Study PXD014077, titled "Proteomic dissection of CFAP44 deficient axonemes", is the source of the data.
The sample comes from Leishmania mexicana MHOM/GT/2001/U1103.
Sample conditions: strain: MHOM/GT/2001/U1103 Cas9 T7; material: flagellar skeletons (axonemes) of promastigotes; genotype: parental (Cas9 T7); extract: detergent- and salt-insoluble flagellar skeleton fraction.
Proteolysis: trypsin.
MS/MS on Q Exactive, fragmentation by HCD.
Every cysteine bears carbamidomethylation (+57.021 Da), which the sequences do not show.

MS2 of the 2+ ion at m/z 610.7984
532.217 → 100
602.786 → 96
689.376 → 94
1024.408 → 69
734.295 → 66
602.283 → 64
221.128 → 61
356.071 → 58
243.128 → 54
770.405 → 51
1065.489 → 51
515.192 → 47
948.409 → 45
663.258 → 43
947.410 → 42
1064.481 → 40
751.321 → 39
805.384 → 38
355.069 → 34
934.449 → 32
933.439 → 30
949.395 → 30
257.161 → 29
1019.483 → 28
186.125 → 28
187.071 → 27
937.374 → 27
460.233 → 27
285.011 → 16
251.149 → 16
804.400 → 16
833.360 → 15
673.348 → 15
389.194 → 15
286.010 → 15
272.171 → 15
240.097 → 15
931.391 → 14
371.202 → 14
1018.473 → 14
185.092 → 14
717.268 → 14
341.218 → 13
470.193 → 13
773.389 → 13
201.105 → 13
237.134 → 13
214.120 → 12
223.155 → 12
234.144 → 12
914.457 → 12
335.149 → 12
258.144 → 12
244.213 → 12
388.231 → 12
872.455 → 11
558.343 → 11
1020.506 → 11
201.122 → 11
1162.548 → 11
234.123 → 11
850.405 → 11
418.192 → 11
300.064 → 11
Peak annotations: {"388.231": "y3 +NVR", "558.343": "y5 +AV", "689.376": "y6 +M", "804.400": "y7 +D", "933.439": "y8 +E", "1064.481": "y9 +M", "532.217": "b4", "663.258": "b5 +M", "734.295": "b6 +A", "833.360": "b7 +V", "947.410": "b8 +N", "257.161": "y2-17", "371.202": "y3-17", "515.192": "b4-17", "717.268": "b6-17", "389.194": "a3", "602.283": "prec-17(2+)", "934.449": "y8 M+1", "948.409": "b8 M+1", "1065.489": "y9 M+1"}
First choice: RMEDMAVNVR - near certain, 99%
Molecular formula: C48H85N17O16S2 | Intensity explained: 43% | Bond coverage: 8 of 9 | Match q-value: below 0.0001 | Measured neutral mass: 1219.582 Da | Residues the ladder does not order: V9-R10